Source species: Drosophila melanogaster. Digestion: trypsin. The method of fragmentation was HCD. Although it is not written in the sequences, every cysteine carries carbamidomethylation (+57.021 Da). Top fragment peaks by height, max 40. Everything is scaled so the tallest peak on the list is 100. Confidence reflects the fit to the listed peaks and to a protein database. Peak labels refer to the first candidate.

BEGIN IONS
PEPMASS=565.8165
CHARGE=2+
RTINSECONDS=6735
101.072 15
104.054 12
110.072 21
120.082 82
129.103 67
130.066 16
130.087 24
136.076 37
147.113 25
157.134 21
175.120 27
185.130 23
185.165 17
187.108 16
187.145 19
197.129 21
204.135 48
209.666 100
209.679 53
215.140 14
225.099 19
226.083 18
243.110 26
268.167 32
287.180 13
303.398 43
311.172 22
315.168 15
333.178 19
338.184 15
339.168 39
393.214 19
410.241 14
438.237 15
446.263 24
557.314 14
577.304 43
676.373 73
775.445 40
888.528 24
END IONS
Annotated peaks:
| m/z | ion |
|---|---|
| 147.113 | y1 +K |
| 204.135 | y2 +G |
| 333.178 | y3 +E |
| 446.263 | y4 +L |
| 577.304 | y5 +M |
| 676.373 | y6 +V |
| 775.445 | y7 +V |
| 888.528 | y8 +L |
| 243.110 | b2 +QN |
| 129.103 | y1-H2O |
| 130.087 | y1-NH3 |
| 187.108 | y2-NH3 |
| 315.168 | y3-H2O |
| 225.099 | b2-H2O |
| 226.083 | b2-NH3 |
| 338.184 | b3-H2O |
| 339.168 | b3-NH3 |
| 438.237 | b4-NH3 |
| 101.072 | a1 |
| 104.054 | imm(M) |
What it could be:
1. QNLVVMLEGK (very high, 99%)
PTMs: none | Chemical formula: C49H87N13O15S | Calculated mass: 1129.6165 Da | Precursor error: +1.7 ppm | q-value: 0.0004 | From protein: polyribonucleotide nucleotidyltransferase (PNPase, Q5U1D1) | Measured neutral mass: 1129.618 Da